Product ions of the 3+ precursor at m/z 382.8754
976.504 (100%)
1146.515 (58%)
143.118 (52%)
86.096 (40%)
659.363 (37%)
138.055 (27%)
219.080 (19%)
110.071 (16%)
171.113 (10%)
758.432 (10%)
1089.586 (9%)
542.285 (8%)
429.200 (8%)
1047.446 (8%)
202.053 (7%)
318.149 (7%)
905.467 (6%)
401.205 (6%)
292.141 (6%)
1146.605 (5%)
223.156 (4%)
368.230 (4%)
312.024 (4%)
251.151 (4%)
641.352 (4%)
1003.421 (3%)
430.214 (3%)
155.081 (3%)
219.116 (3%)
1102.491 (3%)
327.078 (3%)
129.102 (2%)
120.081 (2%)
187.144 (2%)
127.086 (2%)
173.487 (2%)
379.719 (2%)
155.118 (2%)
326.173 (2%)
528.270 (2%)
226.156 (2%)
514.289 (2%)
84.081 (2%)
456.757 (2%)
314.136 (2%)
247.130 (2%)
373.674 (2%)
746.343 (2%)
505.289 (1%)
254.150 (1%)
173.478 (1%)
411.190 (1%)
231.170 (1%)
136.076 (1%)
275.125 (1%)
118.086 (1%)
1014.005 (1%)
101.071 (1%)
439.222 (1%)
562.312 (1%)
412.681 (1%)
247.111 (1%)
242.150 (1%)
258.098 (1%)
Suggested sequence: GLAM[Oxidation]VPGHHIV [confident, 99%]
Modified residues: oxidation on M4; Chemical formula: C51H83N15O13S; Monoisotopic mass: 1145.6015 Da; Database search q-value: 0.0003
Assignments: 976.504 [y9]; 143.118 [a2]; 86.096 [imm. L/I]; 659.363 [y6]; 219.080 [internal AM[Oxidation]]; 110.071 [imm. H]; 171.113 [b2]; 758.432 [y7]; 1089.586 [y10]; 542.285 [internal PGHHI]; 429.200 [internal PGHH]; 318.149 [internal AM[Oxidation]V]; 905.467 [y8]; 292.141 [internal PGH]; 1146.605 [parent]; 223.156 [internal HI-CO]; 368.230 [y3]; 251.151 [internal HI]; 155.081 [internal PG]; 219.116 [internal M[Oxidation]V-CO]; 127.086 [internal PG-CO]; 379.719 [y7++]; 326.173 [y9+++]; 247.130 [internal HH-CO]; 505.289 [y4]; 254.150 [internal VPG]; 231.170 [y2]; 275.125 [internal HH]; 118.086 [y1]; 562.312 [y5]; 247.111 [internal M[Oxidation]V]; 242.150 [b3]

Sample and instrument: Species: Homo sapiens. Conditions of this sample: run type: fraction series; strain: SK-N-MC expressing HLA-A*02:01; material: cells; health: Ewing sarcoma; treatment: untreated; extract: HLA class I peptides (bb7.2 immunoprecipitation); fraction: 10. Prep note: protease digestion skipped. The mass spectrometer used for acquisition was Orbitrap Fusion.